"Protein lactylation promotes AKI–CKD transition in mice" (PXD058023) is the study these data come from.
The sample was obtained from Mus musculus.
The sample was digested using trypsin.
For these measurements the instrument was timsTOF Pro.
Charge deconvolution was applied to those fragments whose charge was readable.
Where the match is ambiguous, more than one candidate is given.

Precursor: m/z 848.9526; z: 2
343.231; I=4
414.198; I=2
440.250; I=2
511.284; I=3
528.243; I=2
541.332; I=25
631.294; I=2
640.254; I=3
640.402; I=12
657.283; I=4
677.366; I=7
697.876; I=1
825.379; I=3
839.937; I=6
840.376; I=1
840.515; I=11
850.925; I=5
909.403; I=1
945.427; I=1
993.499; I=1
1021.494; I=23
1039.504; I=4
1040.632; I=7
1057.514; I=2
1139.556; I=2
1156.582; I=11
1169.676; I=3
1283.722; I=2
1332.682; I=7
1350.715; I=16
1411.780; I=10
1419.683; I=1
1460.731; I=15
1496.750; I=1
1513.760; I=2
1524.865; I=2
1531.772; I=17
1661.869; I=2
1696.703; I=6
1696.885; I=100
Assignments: 343.231 y3, 541.332 y5, 640.402 y6, 840.515 y8, 1040.632 y9, 1169.676 y10, 1283.722 y11, 1411.780 y12, 1524.865 y13, 414.198 b4, 528.243 b5, 657.283 b6, 1057.514 b9, 1156.582 b10, 697.876 y12-NH3++, 640.254 b6-NH3, 840.376 b7-NH3, 1039.504 b9-H2O, 1139.556 b10-NH3
Candidates:
  DGLQNEK(lac)SIVPTPVK	0.75
Neutral mass: 1695.891 Da